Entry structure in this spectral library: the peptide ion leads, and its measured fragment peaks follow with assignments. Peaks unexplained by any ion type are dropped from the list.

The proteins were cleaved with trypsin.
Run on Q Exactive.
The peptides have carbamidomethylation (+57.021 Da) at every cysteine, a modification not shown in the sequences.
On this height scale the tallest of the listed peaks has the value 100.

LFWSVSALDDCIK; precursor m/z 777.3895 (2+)
120.081 87 imm(F)
129.103 5 y1-H2O
130.087 5 y1-NH3
147.113 9 y1
159.092 100 imm(W)
187.108 5 internal SV
233.166 29 a2
256.107 8 internal WS-H2O
260.198 4 y2
261.161 19 b2
274.118 5 internal WS
420.227 18 y3
535.253 12 y4
650.282 6 y5
763.364 7 y6
834.394 9 y7
921.439 39 y8
1020.496 14 y9
1107.523 19 y10
Conf.: 0.99

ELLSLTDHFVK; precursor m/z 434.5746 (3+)
102.054 14 a1
110.071 20 imm(H)
120.081 42 imm(F)
129.102 17 y1-H2O
130.086 20 y1-NH3
147.112 32 y1
173.128 100 internal LS-CO
183.112 7 internal LS-H2O
197.128 44 y3++
201.123 20 internal LS
215.139 59 a2
225.097 9 internal DH-CO
225.120 4 b2-H2O
243.133 4 b2
253.092 12 internal DH
285.133 11 internal HF
354.139 12 internal TDH
384.199 3 internal HFV
393.248 15 y3
400.159 11 internal DHF
499.229 4 internal DHFV
501.208 12 internal TDHF
530.308 24 y4
645.333 20 y5
746.387 28 y6
Conf.: 0.99